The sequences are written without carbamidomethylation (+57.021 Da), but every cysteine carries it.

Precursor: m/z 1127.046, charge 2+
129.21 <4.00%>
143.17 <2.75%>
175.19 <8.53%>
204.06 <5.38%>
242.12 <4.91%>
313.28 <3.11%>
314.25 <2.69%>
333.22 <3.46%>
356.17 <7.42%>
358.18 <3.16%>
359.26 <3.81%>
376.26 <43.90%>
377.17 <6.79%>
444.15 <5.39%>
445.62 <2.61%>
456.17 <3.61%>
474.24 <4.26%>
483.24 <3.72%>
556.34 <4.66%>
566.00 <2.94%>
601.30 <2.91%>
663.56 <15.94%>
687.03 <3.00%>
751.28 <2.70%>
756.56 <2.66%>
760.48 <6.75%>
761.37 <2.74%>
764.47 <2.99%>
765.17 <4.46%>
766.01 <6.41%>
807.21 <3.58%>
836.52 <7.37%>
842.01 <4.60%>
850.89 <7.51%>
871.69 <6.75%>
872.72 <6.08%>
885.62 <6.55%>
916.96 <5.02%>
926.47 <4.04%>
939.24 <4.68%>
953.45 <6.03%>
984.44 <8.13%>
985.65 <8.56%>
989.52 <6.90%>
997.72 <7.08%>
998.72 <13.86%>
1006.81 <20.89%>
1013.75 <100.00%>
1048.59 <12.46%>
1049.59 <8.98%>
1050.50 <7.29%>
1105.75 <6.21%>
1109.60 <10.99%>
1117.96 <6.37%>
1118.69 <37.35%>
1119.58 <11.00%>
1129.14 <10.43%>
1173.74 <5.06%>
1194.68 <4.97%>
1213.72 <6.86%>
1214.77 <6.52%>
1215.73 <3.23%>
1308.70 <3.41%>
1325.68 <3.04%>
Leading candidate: AAVPSGASTGEHEAVELRDGGSR - confident, 99%
Molecular formula: C91H149N31O36 | Share of listed intensity explained: 26% | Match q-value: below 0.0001 | Taxon: Mycolicibacterium smegmatis | Order not fixed by the main ion series: P4-G6, A7-T9, G10-E11, H12-E13, A14-E16, L17-D19, G20-S22
What each peak is:
129.21 <4.00%> <n/a>
143.17 <2.75%> <b2>
175.19 <8.53%> <y1>
204.06 <5.38%> <n/a>
242.12 <4.91%> <b3>
313.28 <3.11%> <n/a>
314.25 <2.69%> <n/a>
333.22 <3.46%> <n/a>
356.17 <7.42%> <n/a>
358.18 <3.16%> <y4-H2O>
359.26 <3.81%> <y4-NH3>
376.26 <43.90%> <y4>
377.17 <6.79%> <y4 13C>
444.15 <5.39%> <n/a>
445.62 <2.61%> <n/a>
456.17 <3.61%> <n/a>
474.24 <4.26%> <y5-NH3>
483.24 <3.72%> <b6>
556.34 <4.66%> <n/a>
566.00 <2.94%> <n/a>
601.30 <2.91%> <n/a>
663.56 <15.94%> <y12++>
687.03 <3.00%> <n/a>
751.28 <2.70%> <n/a>
756.56 <2.66%> <y14++>
760.48 <6.75%> <y7>
761.37 <2.74%> <y7 13C>
764.47 <2.99%> <n/a>
765.17 <4.46%> <n/a>
766.01 <6.41%> <n/a>
807.21 <3.58%> <n/a>
836.52 <7.37%> <n/a>
842.01 <4.60%> <n/a>
850.89 <7.51%> <n/a>
871.69 <6.75%> <n/a>
872.72 <6.08%> <n/a>
885.62 <6.55%> <n/a>
916.96 <5.02%> <n/a>
926.47 <4.04%> <n/a>
939.24 <4.68%> <n/a>
953.45 <6.03%> <n/a>
984.44 <8.13%> <n/a>
985.65 <8.56%> <n/a>
989.52 <6.90%> <n/a>
997.72 <7.08%> <n/a>
998.72 <13.86%> <n/a>
1006.81 <20.89%> <y20++>
1013.75 <100.00%> <n/a>
1048.59 <12.46%> <n/a>
1049.59 <8.98%> <n/a>
1050.50 <7.29%> <n/a>
1105.75 <6.21%> <n/a>
1109.60 <10.99%> <n/a>
1117.96 <6.37%> <n/a>
1118.69 <37.35%> <n/a>
1119.58 <11.00%> <n/a>
1129.14 <10.43%> <n/a>
1173.74 <5.06%> <n/a>
1194.68 <4.97%> <b13>
1213.72 <6.86%> <n/a>
1214.77 <6.52%> <n/a>
1215.73 <3.23%> <n/a>
1308.70 <3.41%> <y12-NH3>
1325.68 <3.04%> <y12>

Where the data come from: Sample organism: Mycolicibacterium smegmatis. The sample: material: whole cells; medium: Middlebrook 7H9; time: mid-exponential phase (OD600 0.8); genotype: wild type. Enzyme used for proteolysis: trypsin. The spectra were recorded on Orbitrap Fusion. MS2 resolution: low (0.5 m/z tolerance).